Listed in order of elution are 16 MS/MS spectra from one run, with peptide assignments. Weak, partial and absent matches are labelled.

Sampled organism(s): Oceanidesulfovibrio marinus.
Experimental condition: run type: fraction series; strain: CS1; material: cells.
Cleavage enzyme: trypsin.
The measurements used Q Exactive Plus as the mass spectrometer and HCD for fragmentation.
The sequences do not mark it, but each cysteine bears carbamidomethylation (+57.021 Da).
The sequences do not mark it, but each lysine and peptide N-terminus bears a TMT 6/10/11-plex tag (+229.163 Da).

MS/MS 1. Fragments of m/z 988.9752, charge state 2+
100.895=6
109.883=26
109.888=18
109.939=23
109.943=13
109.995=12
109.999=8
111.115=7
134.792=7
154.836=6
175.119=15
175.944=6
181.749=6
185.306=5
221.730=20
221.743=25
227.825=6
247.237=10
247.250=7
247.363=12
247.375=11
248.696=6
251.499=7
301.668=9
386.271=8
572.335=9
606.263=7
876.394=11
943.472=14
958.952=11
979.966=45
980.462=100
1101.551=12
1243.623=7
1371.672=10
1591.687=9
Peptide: RGEAAGNSEAAQPSSCR - very likely, 85%; something else - long shot, 15%
Mods: only the fixed ones | Explained intensity: 45% | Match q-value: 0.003 | Taxon: Oceanidesulfovibrio marinus
Fragment annotation: y1 at 175.12 | y5 at 606.26 | y8 at 876.39 | y16 at 1591.69 | b1 at 386.27 | b3 at 572.34 | b9 at 1101.55 | b11 at 1243.62 | b12 at 1371.67 | precursor-H2O^2 at 979.97 | precursor-NH3^2 at 980.46

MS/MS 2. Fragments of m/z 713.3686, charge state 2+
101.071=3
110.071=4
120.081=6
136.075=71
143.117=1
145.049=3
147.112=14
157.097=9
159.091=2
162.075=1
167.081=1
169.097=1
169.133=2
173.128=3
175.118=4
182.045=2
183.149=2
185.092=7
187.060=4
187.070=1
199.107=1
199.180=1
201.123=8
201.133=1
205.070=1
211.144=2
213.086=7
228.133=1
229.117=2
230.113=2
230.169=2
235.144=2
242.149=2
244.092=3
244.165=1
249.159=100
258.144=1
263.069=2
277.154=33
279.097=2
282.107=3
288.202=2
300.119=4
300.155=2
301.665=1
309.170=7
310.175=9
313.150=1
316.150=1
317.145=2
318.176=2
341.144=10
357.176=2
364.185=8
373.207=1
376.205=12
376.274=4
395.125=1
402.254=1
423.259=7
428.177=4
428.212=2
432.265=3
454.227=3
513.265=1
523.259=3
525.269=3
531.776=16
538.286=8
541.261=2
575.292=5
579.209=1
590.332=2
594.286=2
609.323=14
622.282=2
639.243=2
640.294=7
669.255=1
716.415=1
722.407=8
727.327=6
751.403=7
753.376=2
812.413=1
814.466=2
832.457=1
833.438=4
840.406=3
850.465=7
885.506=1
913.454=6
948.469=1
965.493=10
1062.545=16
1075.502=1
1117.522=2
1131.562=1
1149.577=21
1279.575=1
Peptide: no peptide assigned

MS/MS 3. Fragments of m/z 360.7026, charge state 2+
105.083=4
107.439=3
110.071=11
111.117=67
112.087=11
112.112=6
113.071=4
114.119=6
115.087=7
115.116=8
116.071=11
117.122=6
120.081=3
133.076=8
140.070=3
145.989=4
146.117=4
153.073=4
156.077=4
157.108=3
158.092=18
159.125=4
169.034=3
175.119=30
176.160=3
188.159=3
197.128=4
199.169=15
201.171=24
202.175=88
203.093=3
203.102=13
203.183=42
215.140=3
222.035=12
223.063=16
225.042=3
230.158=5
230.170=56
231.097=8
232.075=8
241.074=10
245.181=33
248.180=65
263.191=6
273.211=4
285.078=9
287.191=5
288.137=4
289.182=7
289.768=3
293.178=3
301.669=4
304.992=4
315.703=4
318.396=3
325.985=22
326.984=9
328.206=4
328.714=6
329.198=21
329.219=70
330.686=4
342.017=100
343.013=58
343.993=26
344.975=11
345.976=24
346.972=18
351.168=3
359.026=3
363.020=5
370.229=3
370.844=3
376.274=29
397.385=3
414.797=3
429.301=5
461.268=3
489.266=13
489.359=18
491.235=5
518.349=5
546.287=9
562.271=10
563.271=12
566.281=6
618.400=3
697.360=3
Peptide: unassigned

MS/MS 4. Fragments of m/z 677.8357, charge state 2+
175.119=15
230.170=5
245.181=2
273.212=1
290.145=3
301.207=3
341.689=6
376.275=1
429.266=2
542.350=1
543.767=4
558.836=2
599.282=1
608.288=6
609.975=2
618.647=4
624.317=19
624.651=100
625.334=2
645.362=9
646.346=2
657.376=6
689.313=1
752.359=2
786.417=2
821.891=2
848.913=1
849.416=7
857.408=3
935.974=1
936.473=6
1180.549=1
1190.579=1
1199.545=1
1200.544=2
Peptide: ANTWYAEDR - likely, 65%; something else - long shot, 35%
Fragment annotation: y1 at 175.12 | y2 at 290.15 | b1 at 301.21 | b6 at 936.47 | b8 at 1180.55 | a1 at 273.21 | tag ion at 230.17

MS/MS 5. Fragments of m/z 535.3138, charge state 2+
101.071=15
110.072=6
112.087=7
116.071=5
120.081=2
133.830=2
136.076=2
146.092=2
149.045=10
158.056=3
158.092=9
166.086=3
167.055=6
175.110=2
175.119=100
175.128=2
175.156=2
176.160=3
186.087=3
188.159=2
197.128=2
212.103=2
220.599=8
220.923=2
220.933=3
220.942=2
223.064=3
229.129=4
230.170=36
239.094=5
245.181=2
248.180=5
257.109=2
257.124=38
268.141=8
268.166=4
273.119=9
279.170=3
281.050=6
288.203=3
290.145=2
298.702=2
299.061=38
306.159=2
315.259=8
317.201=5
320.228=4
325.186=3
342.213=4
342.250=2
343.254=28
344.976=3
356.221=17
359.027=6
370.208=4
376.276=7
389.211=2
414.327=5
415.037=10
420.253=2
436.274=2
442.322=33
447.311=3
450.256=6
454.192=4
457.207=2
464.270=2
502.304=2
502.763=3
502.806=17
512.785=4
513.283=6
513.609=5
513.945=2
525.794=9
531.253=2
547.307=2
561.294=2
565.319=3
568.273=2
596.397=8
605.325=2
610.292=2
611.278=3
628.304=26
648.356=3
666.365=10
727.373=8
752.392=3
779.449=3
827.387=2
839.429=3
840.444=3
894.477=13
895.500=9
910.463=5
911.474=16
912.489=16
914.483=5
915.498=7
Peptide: LVPGPSDR - very likely, 85%; something else - long shot, 15%
Mods: only the fixed ones | Explained intensity: 46% | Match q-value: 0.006 | Taxon: Oceanidesulfovibrio marinus
Fragment annotation: y1 at 175.12 | y2 at 290.15 | y5 at 531.25 | y6 at 628.30 | y7 at 727.37 | b1 at 343.25 | b2 at 442.32 | b4 at 596.40 | b7 at 895.50 | y1-NH3 at 158.09 | y2-NH3 at 273.12 | y4-NH3 at 457.21 | y5-H2O^2 at 257.12 | y6-H2O at 610.29 | y6-NH3 at 611.28 | a1 at 315.26 | a2 at 414.33 | internal PGPSD at 454.19 | R-NH3 immonium at 112.09 | tag ion at 230.17

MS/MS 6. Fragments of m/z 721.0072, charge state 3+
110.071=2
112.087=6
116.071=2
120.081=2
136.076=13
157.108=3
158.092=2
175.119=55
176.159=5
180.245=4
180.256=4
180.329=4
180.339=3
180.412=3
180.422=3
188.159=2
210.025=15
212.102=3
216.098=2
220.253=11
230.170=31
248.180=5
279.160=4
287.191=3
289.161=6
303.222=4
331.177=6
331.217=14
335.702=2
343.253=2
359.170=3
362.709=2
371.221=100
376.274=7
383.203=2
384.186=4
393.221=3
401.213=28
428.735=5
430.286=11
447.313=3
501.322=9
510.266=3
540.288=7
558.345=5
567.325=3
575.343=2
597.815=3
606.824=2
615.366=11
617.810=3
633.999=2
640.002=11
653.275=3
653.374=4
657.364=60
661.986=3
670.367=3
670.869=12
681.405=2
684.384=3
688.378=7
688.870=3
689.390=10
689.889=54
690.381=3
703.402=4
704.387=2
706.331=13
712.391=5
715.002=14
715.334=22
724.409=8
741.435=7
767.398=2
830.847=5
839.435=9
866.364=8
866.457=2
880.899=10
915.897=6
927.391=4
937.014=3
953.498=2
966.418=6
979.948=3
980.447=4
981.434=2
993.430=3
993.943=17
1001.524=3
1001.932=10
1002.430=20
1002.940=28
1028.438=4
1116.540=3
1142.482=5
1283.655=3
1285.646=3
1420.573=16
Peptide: no peptide assigned

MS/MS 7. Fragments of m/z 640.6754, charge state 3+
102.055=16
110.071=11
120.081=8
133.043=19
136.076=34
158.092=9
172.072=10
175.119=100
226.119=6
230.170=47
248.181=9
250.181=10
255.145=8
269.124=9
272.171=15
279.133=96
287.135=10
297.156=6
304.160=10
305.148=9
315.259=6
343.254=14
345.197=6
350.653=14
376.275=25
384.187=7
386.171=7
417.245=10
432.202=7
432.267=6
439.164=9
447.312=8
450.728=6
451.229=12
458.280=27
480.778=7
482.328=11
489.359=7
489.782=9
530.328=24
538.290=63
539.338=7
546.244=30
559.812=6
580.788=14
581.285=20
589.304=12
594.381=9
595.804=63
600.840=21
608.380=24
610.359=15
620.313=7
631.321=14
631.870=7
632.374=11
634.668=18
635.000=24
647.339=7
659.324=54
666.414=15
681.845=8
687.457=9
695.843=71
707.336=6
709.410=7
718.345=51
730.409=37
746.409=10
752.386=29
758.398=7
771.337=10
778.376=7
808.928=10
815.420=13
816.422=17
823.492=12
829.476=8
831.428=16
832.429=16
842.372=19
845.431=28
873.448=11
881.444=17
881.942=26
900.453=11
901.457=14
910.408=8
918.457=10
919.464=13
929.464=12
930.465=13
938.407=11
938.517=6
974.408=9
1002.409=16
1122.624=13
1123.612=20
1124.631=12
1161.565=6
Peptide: unidentified

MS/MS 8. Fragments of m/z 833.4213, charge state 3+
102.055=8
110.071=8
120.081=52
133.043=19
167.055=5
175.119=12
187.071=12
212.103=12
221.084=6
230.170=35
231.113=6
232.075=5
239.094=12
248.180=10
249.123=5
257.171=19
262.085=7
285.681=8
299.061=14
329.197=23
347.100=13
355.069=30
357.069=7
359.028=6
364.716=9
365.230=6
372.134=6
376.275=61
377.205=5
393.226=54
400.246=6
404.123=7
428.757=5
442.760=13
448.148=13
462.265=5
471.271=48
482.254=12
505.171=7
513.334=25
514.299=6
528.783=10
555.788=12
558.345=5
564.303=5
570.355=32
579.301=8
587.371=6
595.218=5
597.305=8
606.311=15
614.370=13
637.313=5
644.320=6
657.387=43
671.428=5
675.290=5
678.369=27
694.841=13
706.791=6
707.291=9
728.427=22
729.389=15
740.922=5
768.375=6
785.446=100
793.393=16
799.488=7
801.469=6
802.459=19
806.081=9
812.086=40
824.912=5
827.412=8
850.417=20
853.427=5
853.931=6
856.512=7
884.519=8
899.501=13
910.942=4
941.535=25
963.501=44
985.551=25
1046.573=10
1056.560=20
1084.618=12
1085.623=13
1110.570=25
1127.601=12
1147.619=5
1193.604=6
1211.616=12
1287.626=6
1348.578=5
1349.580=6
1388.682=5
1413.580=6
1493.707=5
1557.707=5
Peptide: M[Oxidation]TTVNGLFTCADGVGASGHK selected as M+1 - very likely, 90%
Mods: oxidation on M1 | Explained intensity: 62%
Fragment annotation: y1 at 376.28 | y2 at 513.33 | y2^2 at 257.17 | y3 at 570.36 | y3^2 at 285.68 | y4 at 657.39 | y4^2 at 329.20 | y5 at 728.43 | y5^2 at 364.72 | y6 at 785.45 | y6^2 at 393.23 | y7 at 884.52 | y7^2 at 442.76 | y8 at 941.54 | y8^2 at 471.27 | y9 at 1056.56 | y9^2 at 528.78 | y10 at 1127.60 | y10^2 at 564.30 | y11 at 1287.63 | y11^2 at 644.32 | y12 at 1388.68 | y12^2 at 694.84 | y13^2 at 768.38 | y14^2 at 824.91 | y15^2 at 853.43 | b1 at 377.21 | b3 at 579.30 | b4 at 678.37 | y8-H2O^2 at 462.27 | y10-NH3 at 1110.57 | y10-NH3^2 at 555.79 | b4-CH4SO at 614.37 | b9-NH3 at 1193.60 | precursor-NH3^3 at 827.41 | internal AD at 187.07 | internal FT-H2O at 231.11 | internal CA at 232.08 | internal FT at 249.12 | internal TC at 262.09 | internal CAD at 347.10 | internal CADG at 404.12 | internal TCAD at 448.15 | H immonium at 110.07 | F immonium at 120.08 | C(cam) immonium at 133.04 | tag ion at 230.17 | y15^2 isotope at 853.93
Further peaks fit a co-eluting peptide: LTNLGAGEVPNCVTNM[Oxidation]QM[Oxidation]ER (3+), giving y1 at 175.12 | b3 at 558.35 | b4 at 671.43 | b6 at 799.49 | b7 at 856.51 | b8 at 985.55 | b9 at 1084.62

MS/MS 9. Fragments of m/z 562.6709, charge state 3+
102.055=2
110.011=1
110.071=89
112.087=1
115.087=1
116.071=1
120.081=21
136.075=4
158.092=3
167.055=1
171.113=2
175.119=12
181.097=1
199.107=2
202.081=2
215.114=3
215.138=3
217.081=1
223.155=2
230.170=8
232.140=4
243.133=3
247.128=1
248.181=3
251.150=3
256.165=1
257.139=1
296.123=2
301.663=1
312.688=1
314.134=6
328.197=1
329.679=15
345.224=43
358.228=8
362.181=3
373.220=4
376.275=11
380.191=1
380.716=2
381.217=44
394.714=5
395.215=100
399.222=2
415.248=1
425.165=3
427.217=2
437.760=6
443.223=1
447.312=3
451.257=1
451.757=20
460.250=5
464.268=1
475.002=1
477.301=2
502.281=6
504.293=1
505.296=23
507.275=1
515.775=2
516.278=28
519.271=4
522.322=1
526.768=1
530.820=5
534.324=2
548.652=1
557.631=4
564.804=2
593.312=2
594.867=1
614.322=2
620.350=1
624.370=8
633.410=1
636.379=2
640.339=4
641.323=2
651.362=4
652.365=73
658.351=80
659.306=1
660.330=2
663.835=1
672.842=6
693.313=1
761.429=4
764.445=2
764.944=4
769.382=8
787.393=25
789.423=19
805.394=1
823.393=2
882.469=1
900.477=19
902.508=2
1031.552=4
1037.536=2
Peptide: unknown

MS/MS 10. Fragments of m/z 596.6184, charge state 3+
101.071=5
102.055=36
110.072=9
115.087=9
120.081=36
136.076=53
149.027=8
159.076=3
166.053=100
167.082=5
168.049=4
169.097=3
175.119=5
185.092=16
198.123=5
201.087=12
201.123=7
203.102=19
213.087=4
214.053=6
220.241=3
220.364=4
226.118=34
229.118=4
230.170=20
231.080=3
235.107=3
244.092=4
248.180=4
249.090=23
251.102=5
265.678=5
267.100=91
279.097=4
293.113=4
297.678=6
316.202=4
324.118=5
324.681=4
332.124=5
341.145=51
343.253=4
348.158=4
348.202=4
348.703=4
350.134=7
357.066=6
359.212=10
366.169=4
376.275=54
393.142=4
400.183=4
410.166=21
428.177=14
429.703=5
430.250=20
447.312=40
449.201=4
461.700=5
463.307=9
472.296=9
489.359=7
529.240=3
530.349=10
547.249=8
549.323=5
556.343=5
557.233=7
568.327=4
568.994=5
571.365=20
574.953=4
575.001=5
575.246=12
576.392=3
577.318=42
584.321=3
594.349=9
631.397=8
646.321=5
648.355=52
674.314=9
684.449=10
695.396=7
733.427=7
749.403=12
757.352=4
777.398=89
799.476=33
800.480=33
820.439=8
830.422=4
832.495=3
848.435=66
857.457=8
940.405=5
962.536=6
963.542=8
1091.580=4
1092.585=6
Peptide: no peptide assigned

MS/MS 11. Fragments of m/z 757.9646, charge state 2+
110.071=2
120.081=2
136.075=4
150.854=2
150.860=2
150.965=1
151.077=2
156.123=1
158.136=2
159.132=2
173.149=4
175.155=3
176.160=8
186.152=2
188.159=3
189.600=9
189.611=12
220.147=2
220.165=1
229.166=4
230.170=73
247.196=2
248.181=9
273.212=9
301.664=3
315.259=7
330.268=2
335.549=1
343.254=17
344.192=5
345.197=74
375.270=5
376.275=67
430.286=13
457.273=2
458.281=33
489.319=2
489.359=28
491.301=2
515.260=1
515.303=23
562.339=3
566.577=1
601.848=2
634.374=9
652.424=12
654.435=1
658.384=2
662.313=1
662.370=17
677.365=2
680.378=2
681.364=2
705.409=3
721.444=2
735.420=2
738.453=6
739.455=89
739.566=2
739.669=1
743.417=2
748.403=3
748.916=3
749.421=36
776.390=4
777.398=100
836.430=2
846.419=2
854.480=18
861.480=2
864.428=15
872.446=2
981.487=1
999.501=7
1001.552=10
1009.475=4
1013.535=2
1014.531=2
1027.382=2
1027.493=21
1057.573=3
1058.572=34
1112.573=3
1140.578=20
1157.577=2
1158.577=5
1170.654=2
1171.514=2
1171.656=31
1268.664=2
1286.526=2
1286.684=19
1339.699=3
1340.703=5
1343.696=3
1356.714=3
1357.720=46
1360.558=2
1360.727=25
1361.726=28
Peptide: IPLTIADADK - likely, 75%; something else - long shot, 25%
Fragment annotation: y1 at 376.28 | y2 at 491.30 | y3 at 562.34 | y4 at 677.37 | y5 at 748.40 | y6 at 861.48 | b1 at 343.25 | b4 at 654.44 | a1 at 315.26 | tag ion at 230.17
Further peaks fit a co-eluting peptide: DLGFDSYLK (2+), giving b2 at 458.28 | y2 at 489.36 | b3 at 515.30 | y3 at 652.42 | b4 at 662.37 | y4 at 739.46 | b5 at 777.40 | y5 at 854.48 | b6 at 864.43 | y6 at 1001.55 | b7 at 1027.49 | y7 at 1058.57 | b8 at 1140.58 | y8 at 1171.66

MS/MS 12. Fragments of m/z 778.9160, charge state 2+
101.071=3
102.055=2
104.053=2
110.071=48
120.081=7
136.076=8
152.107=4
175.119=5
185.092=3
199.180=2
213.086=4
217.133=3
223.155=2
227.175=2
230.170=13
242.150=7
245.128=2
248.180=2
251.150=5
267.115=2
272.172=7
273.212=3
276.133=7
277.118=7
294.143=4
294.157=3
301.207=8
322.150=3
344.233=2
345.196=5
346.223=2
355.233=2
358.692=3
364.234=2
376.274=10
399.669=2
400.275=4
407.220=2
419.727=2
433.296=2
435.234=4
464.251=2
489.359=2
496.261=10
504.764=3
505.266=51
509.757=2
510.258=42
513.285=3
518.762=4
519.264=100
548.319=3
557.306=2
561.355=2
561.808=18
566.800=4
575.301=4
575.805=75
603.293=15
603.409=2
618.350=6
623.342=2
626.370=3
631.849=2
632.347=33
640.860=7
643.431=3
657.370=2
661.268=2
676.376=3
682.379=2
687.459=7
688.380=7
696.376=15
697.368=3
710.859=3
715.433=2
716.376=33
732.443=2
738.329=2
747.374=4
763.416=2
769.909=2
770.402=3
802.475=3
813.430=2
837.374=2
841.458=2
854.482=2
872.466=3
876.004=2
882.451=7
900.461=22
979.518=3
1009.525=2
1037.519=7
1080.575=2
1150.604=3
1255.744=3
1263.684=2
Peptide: unidentified

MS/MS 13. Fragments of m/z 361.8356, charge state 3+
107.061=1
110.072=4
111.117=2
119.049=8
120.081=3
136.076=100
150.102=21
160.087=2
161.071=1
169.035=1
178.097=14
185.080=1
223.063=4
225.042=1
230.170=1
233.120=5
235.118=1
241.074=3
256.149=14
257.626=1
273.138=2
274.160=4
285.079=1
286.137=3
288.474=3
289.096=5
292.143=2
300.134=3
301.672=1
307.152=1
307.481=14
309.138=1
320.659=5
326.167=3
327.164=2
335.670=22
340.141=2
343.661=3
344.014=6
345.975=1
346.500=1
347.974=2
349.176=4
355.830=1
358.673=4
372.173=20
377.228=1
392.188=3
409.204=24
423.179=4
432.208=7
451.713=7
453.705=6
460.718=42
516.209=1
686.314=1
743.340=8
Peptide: none found

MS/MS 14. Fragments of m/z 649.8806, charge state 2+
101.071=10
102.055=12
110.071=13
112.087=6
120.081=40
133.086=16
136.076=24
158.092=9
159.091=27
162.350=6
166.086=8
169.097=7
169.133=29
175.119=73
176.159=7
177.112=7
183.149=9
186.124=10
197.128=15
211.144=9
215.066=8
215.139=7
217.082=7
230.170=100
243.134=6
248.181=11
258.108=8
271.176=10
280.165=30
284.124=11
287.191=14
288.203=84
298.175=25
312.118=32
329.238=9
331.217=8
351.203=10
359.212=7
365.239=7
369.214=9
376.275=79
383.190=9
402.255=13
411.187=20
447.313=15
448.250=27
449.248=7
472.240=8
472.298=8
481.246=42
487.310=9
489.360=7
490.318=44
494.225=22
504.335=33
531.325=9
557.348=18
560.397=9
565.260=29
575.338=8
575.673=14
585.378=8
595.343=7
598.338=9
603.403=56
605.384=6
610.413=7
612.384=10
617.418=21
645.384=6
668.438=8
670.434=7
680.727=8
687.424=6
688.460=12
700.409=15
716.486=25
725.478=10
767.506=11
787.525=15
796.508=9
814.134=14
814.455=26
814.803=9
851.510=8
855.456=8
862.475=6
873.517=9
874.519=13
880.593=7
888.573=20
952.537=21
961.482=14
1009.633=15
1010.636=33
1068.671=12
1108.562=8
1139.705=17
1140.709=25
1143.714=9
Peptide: unidentified

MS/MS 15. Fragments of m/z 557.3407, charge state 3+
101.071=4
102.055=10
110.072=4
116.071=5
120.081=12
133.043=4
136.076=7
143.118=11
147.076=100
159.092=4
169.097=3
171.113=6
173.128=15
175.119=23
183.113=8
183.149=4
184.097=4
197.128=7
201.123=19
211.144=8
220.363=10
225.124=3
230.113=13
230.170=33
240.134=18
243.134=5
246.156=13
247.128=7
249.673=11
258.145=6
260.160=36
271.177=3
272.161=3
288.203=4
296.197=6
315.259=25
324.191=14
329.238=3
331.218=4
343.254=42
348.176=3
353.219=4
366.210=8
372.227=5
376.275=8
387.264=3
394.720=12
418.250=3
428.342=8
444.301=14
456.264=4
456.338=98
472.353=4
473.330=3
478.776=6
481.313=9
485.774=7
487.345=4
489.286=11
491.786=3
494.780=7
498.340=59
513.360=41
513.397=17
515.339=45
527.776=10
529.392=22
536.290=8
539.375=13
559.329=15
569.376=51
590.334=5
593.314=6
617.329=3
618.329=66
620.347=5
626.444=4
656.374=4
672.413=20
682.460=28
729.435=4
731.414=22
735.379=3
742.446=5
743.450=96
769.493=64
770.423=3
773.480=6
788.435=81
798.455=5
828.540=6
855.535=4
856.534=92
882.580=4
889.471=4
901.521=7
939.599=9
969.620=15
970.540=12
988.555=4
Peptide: no peptide assigned

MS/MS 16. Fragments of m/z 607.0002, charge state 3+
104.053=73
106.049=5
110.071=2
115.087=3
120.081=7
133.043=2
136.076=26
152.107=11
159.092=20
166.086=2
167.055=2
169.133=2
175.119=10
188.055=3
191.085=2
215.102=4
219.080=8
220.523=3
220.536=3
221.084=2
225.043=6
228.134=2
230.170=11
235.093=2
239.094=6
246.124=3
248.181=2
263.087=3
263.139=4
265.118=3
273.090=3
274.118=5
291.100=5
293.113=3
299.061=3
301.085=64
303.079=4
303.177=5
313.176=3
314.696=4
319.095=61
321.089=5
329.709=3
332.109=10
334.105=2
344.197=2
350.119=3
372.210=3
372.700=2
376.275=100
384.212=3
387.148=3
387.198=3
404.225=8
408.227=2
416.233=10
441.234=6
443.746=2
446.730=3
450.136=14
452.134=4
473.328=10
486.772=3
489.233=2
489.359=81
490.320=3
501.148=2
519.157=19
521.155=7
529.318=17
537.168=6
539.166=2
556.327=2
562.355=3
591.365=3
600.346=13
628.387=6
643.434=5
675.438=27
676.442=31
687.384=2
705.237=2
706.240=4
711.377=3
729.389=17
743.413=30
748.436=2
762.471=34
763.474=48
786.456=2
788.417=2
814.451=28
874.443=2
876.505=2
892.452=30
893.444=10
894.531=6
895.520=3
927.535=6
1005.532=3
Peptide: unidentified